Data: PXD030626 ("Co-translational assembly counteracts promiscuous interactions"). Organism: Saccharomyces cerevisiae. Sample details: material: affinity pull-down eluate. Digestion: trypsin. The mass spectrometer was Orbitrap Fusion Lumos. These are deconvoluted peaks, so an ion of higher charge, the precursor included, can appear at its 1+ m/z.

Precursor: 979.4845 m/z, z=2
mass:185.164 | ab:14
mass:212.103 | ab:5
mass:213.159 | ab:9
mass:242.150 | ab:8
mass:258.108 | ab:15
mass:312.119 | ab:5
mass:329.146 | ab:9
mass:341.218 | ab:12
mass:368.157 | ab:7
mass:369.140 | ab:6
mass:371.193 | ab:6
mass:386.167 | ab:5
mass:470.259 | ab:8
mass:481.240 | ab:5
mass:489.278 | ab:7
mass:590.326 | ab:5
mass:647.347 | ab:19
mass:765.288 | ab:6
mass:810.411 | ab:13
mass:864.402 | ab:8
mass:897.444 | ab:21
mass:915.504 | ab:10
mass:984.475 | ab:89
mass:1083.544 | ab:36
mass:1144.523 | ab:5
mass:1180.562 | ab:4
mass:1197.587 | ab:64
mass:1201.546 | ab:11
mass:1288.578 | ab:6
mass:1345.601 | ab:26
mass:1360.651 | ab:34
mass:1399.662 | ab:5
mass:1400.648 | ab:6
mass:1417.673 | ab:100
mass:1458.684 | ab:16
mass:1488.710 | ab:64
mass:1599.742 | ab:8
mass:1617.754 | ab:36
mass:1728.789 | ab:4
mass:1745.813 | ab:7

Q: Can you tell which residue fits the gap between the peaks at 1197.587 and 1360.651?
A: Measured gap 163.064 versus residue mass 163.063: a match to tyrosine (Y).

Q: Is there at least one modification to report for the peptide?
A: No modification to report.

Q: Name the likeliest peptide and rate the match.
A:
1) VLQEAGYNVSSYGTGSAVR	0.99

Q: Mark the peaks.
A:
489.278  y5
590.326  y6
647.347  y7
810.411  y8
897.444  y9
984.475  y10
1083.544  y11
1197.587  y12
1360.651  y13
1417.673  y14
1488.710  y15
1617.754  y16
1745.813  y17
213.159  b2
341.218  b3
470.259  b4
1180.562  y12-NH3
1399.662  y14-H2O
1400.648  y14-NH3
1599.742  y16-H2O
1728.789  y17-NH3
864.402  y17-H2O^2
185.164  a2
242.150  int LQ
258.108  int QE
329.146  int QEA
371.193  int LQE
386.167  int QEAG